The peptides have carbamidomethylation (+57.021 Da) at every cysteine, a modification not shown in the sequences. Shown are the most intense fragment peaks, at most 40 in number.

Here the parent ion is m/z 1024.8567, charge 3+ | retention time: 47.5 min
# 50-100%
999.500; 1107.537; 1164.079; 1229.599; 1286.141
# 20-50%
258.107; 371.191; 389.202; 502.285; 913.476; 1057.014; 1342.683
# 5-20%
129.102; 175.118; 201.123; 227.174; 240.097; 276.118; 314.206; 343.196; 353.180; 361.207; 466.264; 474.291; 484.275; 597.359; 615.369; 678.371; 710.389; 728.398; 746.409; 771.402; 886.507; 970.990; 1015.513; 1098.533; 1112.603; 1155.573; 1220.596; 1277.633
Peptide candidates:
#1 STSIIIMLTDGDANVGESRPEKIQENVR (very strong, 99%)
Modified residues: none; Chemical formula: C128H218N38O47S; Share of listed intensity explained: 94%; Bonds covered: 15 of 27; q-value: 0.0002; Order not fixed by the main ion series: S1-S3, A13-V15, G16-E17, S18-R19, P20-E21, K22-V27
Matched peaks: y1 175.118, internal-SI 201.123, internal-II 227.174, b3-H2O 258.107, b3 276.118, internal-SII 314.206, a4 361.207, b4-H2O 371.191, b4 389.202, a5 474.291, b5-H2O 484.275, b5 502.285, b6-H2O 597.359, b6 615.369, y11++ 678.371, b7-H2O 728.398, b7 746.409, y13++ 771.402, y7 886.507, y16++ 913.476, y17++ 970.990, y18++ 999.500, y19++ 1057.014, y20-H2O++ 1098.533, y20++ 1107.537, y9 1112.603, y21-NH3++ 1155.573, y21++ 1164.079, y22-H2O++ 1220.596, y22++ 1229.599, y23-NH3++ 1277.633, y23++ 1286.141, y24++ 1342.683

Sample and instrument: Digested with trypsin. MS used: Q Exactive HF-X.